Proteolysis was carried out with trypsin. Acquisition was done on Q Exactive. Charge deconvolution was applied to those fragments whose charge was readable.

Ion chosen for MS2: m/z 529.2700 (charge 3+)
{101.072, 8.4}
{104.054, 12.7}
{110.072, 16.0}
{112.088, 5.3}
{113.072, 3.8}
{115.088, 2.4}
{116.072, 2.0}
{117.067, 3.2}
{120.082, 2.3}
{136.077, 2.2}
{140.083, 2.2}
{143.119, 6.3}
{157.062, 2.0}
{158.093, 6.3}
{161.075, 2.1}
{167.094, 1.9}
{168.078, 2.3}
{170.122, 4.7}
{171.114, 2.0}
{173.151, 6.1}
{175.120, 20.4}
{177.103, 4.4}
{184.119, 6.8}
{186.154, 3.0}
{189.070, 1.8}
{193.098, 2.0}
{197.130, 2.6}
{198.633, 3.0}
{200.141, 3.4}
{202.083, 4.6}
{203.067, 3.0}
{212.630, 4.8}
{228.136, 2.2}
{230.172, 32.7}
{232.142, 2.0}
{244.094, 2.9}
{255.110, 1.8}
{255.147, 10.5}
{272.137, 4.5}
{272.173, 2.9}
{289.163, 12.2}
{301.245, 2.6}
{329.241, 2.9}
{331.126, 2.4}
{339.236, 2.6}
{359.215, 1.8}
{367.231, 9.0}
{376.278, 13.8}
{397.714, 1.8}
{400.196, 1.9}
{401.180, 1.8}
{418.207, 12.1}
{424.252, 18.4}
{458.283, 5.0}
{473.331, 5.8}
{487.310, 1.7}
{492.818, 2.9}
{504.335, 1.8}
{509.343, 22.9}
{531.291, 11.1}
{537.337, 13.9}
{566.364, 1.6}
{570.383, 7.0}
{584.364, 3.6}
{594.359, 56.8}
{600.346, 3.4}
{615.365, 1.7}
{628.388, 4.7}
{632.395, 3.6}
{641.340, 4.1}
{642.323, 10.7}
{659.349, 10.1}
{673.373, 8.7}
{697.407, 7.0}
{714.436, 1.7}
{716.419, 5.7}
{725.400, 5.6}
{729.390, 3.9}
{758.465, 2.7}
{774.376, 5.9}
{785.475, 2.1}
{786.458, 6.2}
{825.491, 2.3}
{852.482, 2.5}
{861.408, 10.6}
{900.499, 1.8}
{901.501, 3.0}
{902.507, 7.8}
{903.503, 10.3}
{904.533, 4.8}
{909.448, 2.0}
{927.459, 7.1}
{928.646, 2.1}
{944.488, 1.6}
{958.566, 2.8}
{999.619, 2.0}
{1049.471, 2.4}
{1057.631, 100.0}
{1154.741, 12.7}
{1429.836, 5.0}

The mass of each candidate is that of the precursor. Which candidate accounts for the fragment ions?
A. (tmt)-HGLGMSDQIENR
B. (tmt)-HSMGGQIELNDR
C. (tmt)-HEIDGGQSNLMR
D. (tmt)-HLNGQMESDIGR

Choice A, (tmt)-HGLGMSDQIENR. The b and y ion matches total 16 for A, 5 for B, 3 for C and 5 for D.

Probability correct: 0.99
Ions assigned:
ion	m/z
immonium Q	101.072
immonium M	104.054
immonium H	110.072
immonium R-17	112.088
internal GL-28	143.119
y1-17	158.093
internal GM-28	161.075
internal GL	171.114
y1	175.120
b1^2	184.119
internal GM	189.070
internal SD	203.067
b2^2	212.630
internal GLG	228.136
cleaved tag	230.172
internal DQ	244.094
y2-17	272.137
y2	289.163
internal SDQ	331.126
a1	339.236
b1	367.231
b6-18^2	397.714
y3-18	400.196
y3-17	401.180
y3	418.207
b2	424.252
a3	509.343
y4	531.291
b3	537.337
a4	566.364
b4	594.359
y5-18	641.340
y5-17	642.323
y5	659.349
a5	697.407
b5	725.400
y6	774.376
y7	861.408
b7-18	909.448
b7	927.459
y9	1049.471